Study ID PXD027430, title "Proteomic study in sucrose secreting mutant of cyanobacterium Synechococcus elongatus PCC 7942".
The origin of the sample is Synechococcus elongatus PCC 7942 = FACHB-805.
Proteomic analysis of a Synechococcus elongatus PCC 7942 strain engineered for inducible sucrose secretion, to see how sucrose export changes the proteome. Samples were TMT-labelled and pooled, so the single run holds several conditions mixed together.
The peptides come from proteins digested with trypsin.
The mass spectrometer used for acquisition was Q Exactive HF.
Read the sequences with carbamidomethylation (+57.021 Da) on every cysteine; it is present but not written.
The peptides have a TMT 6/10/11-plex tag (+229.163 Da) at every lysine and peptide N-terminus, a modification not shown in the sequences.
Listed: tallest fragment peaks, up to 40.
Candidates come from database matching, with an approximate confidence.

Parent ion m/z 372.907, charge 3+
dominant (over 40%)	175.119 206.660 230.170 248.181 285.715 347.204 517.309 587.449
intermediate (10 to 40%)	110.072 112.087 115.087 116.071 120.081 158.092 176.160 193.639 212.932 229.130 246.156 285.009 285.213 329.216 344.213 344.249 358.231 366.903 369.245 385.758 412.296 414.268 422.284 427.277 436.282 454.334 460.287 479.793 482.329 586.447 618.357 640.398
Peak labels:
* 112.09 = immonium R-NH3
* 158.09 = y1-NH3
* 175.12 = y1
* 193.64 = b1 2+
* 229.13 = y2-NH3
* 230.17 = whole tag
* 246.16 = y2
* 329.22 = b4 2+
* 347.20 = y3
* 366.90 = precursor-H2O 3+
* 385.76 = b5 2+
* 427.28 = b6-H2O 2+
* 436.28 = b6 2+
* 460.29 = y4
* 482.33 = b2-NH3
* 517.31 = y5
* 618.36 = y6
* 640.40 = b4-NH3
Proposed sequence: RITGLTAR, secure, 99%
Explained intensity: 49%
Cleavages seen: 7 of 7
Observed mass: 1115.699 Da